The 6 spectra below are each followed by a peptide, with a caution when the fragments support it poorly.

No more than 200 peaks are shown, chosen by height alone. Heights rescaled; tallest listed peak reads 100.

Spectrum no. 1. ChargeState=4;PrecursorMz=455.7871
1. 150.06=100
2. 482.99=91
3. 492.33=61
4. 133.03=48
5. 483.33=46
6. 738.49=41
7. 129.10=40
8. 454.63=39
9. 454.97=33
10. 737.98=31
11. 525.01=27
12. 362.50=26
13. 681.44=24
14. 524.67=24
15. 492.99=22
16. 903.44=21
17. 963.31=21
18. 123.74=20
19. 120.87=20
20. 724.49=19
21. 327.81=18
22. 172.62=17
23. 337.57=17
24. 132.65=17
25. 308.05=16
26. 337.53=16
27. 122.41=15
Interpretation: PGKIKVKVLAGRNLPVM
How sure: 85%
Could also be: nothing close
Fragment ions: 150.06 = y1, 492.33 = b14^3+, 738.49 = b14^2+ isotope, 737.98 = b14^2+, 525.01 = b15^3+ isotope, 681.44 = b13^2+, 524.67 = b15^3+

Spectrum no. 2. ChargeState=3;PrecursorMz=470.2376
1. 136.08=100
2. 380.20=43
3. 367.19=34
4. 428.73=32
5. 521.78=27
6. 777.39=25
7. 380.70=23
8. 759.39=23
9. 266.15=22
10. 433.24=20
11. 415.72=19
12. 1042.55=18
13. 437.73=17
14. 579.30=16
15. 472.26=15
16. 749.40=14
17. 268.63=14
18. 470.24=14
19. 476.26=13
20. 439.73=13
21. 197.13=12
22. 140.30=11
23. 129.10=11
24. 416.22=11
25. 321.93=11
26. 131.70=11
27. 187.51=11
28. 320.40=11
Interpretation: DRHLGPTPPAYNA
How sure: 90%
Could also be: nothing close
Fragment ions: 136.08 = Y immonium, 380.20 = b7-H2O^2+, 428.73 = b8-H2O^2+, 521.78 = b10^2+, 380.70 = b7-H2O^2+ isotope, 759.39 = b7-H2O, 266.15 = int. PPA, 1042.55 = b10, 437.73 = b8^2+, 579.30 = b5

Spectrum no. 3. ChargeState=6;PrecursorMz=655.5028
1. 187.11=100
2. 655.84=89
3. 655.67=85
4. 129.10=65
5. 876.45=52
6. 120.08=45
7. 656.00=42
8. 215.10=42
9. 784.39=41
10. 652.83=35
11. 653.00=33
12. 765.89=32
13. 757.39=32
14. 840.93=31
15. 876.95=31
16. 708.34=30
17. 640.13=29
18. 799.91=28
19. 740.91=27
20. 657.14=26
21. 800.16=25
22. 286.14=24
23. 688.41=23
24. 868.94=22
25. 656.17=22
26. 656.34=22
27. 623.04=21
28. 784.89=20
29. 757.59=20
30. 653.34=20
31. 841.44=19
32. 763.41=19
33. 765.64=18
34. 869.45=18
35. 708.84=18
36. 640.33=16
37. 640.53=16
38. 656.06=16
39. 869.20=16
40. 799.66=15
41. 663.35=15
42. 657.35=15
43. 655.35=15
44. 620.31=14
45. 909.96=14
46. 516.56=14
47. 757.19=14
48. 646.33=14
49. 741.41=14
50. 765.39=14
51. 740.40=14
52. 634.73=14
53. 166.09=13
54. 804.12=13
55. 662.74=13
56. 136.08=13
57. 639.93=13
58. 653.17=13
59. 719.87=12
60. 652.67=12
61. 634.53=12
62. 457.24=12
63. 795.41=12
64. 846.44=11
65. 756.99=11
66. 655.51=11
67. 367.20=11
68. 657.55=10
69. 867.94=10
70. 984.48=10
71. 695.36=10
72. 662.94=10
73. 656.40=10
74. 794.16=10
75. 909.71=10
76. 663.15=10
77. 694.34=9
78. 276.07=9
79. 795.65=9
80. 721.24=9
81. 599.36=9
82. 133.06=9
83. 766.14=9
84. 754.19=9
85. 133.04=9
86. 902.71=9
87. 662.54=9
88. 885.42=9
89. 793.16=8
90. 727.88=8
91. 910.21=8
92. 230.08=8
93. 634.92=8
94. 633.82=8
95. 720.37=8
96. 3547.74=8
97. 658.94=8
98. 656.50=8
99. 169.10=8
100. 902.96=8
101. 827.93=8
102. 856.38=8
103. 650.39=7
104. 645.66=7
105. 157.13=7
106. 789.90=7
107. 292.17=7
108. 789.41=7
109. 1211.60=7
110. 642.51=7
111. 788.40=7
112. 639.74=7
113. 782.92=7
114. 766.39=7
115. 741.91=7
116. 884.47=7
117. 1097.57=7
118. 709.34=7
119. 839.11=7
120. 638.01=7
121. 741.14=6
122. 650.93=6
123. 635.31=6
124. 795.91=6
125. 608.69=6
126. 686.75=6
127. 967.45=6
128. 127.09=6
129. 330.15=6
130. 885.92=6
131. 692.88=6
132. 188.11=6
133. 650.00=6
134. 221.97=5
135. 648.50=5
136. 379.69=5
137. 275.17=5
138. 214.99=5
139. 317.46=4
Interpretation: DRVC[Carbamidomethyl]QVVERDGTPQEIC[Carbamidomethyl]RAYLRKIDHLYYKF
How sure: 60%
Could also be: nothing close
Fragment ions: 120.08 = F immonium, 652.83 = precursor-NH3^6+ isotope, 653.00 = precursor-NH3^6+ 2nd isotope, 708.34 = b12^2+, 763.41 = y17^3+, 708.84 = b12^2+ isotope, 620.31 = y4, 166.09 = y1, 136.08 = Y immonium, 653.17 = precursor-NH3^6+ 3rd isotope, 652.67 = precursor-NH3^6+, 457.24 = y3, 655.51 = precursor^6+, 367.20 = y5^2+, 133.04 = C(cam) immonium, 885.42 = b15^2+, 709.34 = b12^2+ 2nd isotope, 330.15 = b5^2+, 885.92 = b15^2+ isotope, 379.69 = b6^2+

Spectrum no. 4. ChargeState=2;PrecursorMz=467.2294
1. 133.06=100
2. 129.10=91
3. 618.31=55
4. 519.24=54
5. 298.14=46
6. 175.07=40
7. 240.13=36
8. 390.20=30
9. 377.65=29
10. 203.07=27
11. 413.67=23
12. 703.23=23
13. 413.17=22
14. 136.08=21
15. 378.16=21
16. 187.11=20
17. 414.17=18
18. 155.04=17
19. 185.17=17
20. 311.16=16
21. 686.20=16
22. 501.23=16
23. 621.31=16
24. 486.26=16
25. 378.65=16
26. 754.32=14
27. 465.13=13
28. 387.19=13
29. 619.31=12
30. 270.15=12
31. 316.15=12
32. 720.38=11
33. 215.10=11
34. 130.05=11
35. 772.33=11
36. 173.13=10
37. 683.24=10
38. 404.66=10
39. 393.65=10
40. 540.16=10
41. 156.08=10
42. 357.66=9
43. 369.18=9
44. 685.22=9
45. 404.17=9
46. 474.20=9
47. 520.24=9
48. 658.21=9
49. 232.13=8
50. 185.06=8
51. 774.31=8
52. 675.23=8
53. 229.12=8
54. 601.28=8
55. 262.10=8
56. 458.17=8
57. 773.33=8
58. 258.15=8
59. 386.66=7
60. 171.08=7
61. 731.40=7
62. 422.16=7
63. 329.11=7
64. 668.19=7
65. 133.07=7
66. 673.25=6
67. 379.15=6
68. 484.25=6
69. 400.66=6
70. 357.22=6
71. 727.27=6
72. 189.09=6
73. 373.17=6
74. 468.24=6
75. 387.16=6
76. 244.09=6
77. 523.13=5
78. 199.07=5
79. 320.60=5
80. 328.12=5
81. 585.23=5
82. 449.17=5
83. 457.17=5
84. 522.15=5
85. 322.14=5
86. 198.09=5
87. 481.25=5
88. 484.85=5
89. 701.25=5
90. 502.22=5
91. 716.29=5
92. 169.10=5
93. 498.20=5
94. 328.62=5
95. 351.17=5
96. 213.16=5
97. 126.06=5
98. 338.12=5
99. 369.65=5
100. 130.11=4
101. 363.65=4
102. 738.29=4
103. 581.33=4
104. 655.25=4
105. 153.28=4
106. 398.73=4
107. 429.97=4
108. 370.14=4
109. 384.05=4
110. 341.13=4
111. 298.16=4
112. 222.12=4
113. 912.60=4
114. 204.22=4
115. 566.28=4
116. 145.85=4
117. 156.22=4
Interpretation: DSLVEKEN
How sure: 98%
Could also be: nothing close
Fragment ions: 133.06 = y1, 618.31 = y5, 519.24 = y4, 298.14 = b3-H2O, 175.07 = a2, 390.20 = y3, 203.07 = b2, 501.23 = y4-H2O, 486.26 = int. VEKE, 387.19 = int. EKE, 619.31 = y5 isotope, 316.15 = b3, 369.18 = int. EKE-H2O, 520.24 = y4 isotope, 185.06 = b2-H2O, 601.28 = y5-NH3, 262.10 = y2, 731.40 = y6, 357.22 = int. VEK, 373.17 = y3-NH3, 244.09 = y2-H2O, 502.22 = y4-NH3

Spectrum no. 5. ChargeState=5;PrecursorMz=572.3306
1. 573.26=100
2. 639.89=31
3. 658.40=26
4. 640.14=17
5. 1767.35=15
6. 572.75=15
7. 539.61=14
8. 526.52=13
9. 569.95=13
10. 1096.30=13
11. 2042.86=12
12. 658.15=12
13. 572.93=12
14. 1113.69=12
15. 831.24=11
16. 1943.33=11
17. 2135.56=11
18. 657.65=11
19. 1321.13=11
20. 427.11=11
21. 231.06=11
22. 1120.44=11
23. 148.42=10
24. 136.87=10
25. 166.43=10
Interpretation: no reliable match

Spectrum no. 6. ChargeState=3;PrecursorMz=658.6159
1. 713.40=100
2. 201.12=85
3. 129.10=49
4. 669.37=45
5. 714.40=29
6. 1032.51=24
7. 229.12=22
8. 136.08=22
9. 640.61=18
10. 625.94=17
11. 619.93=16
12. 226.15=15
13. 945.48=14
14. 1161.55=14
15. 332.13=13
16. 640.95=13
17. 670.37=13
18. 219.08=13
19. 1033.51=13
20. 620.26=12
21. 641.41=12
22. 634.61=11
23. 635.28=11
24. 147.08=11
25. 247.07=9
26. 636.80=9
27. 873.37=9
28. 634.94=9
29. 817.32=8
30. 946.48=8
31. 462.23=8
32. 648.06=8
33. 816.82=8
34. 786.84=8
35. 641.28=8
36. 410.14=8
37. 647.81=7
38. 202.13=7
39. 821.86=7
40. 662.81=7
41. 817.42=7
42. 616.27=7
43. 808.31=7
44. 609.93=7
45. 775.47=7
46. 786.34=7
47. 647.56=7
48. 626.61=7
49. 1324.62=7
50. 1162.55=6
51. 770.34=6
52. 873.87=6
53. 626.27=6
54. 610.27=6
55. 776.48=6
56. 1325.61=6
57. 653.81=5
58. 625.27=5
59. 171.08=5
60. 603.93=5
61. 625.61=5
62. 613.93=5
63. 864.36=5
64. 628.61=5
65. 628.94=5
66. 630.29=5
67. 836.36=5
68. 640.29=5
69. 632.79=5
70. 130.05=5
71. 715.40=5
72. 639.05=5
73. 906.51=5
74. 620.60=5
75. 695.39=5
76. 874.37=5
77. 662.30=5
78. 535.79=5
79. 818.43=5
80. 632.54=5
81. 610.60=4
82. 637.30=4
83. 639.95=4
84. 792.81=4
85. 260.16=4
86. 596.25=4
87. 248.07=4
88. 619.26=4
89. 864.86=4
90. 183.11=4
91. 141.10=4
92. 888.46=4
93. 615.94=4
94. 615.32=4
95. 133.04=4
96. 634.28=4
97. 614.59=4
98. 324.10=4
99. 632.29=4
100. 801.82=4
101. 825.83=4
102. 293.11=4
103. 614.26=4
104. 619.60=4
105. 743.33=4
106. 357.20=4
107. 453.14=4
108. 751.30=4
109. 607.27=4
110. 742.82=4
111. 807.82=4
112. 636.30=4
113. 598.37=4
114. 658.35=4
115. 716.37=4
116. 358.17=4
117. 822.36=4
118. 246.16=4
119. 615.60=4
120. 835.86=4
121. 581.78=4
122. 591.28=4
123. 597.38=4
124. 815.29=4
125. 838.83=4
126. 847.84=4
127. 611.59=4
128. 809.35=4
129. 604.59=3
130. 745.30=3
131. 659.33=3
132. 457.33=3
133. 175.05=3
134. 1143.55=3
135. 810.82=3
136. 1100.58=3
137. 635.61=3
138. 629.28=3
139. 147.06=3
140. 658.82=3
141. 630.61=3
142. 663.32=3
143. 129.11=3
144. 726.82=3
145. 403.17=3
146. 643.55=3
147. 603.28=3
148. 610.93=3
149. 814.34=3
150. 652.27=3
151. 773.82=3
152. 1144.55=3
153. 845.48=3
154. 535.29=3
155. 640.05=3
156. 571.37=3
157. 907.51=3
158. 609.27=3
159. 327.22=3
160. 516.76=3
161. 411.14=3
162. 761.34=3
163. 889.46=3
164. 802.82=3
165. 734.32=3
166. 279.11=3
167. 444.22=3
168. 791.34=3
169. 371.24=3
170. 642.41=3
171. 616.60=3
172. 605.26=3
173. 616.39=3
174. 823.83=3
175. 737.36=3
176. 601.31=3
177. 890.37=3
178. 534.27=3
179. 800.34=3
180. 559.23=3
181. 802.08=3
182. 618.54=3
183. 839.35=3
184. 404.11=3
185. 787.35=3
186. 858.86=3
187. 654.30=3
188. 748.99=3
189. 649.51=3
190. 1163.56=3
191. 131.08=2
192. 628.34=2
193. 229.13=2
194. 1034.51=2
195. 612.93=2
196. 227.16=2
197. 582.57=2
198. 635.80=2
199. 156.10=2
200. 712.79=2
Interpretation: unknown

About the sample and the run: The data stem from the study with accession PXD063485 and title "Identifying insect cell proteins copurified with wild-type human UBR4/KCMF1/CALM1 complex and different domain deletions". The sample material stems from Trichoplusia ni. Complexes overexpressed in High Five cells, purified by HisTrap and size-exclusion chromatography; in-solution urea denaturation, DTT/IAA, digestion with trypsin, LysC or AspN (semi-specific N-terminal search); Orbitrap Exploris 480. The sample: strain: High Five cells; material: purified recombinant human UBR4/KCMF1/CALM1 complex with copurified insect proteins; extract: HisTrap affinity and size-exclusion purification. The digest was prepared with Asp-N. How were the spectra acquired? On Orbitrap Exploris 480, using HCD.